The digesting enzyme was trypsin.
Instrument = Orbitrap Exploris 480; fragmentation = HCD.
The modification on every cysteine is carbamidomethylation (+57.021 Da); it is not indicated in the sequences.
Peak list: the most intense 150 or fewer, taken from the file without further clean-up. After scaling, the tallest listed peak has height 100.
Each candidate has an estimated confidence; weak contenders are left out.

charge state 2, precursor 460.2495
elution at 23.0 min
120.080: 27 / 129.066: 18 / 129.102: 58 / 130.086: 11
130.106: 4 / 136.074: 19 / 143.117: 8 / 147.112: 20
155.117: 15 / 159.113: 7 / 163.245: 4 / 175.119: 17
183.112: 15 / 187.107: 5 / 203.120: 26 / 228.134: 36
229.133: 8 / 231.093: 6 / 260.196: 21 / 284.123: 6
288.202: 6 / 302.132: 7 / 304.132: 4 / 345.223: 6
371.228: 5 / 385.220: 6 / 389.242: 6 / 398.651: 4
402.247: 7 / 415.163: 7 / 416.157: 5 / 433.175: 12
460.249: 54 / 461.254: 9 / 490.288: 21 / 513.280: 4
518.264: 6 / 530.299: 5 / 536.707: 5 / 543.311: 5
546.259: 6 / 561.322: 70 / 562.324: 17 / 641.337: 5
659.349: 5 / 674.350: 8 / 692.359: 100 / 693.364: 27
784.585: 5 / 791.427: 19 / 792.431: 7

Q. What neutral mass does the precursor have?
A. 918.484 Da, found by subtracting 1.00728 from the m/z and multiplying the difference by 2.

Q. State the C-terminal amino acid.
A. K (lysine).

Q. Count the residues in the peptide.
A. A total of 9 residues.

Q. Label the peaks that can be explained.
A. 692.359 = y6 | 561.322 = y5 | 129.102 = y1-H2O | 460.249 = prec^2+ | 228.134 = b3 | 693.364 = y6 isotope | 260.196 = y2 | 490.288 = y4 | 147.112 = y1 | 791.427 = y7 | 129.066 = b2 | 562.324 = y5 isotope | 433.175 = int(MATE) | 130.086 = y1-NH3 | 674.350 = y6-H2O | 792.431 = y7 isotope | 302.132 = int(ATE) | 389.242 = y3 | 284.123 = int(ATE-H2O) | 543.311 = y5-H2O | 371.228 = y3-H2O | 130.106 = y1-H2O isotope | 304.132 = int(MAT)

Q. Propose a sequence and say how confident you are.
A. GAVMATEIK
Certainty: very high, 99%
Runners-up: none close

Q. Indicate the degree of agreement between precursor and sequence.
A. The deviation from the calculated m/z of 460.2495 is 0.0 ppm.

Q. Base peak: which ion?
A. Assignment for m/z 692.359: y6, i.e. the last 6 residues (MATEIK), charge 1+.